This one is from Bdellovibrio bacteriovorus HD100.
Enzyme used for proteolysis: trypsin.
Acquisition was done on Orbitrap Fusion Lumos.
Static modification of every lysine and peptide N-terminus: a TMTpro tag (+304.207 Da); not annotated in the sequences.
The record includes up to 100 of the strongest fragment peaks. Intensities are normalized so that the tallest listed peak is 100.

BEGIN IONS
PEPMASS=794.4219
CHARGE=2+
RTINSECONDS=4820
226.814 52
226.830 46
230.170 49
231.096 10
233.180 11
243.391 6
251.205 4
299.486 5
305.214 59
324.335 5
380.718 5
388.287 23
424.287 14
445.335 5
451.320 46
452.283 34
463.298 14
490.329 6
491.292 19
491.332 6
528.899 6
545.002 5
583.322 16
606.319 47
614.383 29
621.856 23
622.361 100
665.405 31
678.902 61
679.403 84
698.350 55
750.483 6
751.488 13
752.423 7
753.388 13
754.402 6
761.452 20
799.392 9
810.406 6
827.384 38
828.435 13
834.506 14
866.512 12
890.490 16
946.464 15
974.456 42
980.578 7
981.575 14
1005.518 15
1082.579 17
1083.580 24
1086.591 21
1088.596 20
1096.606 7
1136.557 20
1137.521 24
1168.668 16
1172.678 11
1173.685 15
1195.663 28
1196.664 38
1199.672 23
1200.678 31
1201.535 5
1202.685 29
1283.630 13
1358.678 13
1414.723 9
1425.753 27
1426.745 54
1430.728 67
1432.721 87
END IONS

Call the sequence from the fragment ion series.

The precursor ion (m/z 794.4219, charge 2+) has a neutral mass of 1586.829 Da.

y ions in order from the C-terminus, measured from water plus a proton (19.018):
y1 451.320: +432.302 = K(+304.21)
y2 614.383: +163.063 = Y
y3 761.452: +147.069 = F
y4 890.490: +129.038 = E
y5 1005.518: +115.028 = D
y6 1136.557: +131.039 = M
From the last y ion to the intact peptide (MH+): 451.28 = F with the terminal +304.21

b series from the N-terminal end, starting value H+ (1.007):
b1 452.283: +451.276 = F with the terminal +304.21
b2 583.322: +131.039 = M
b3 698.350: +115.028 = D
b4 827.384: +129.034 = E
b5 974.456: +147.072 = F
b6 1137.521: +163.065 = Y
Taking water and the last b ion from MH+ leaves 432.30 = K(+304.21)

Spectrum assigned to FMDEFYK (calc. 1586.830 Da).

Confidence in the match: 0.99
Ion assignments:
y1 451.320
y2 614.383
y3 761.452
y4 890.490
y5 1005.518
y6 1136.557
b1 452.283
b2 583.322
b3 698.350
b4 827.384
b5 974.456
b6 1137.521
a1 424.287
a4 799.392
a5 946.464
tag ion 305.214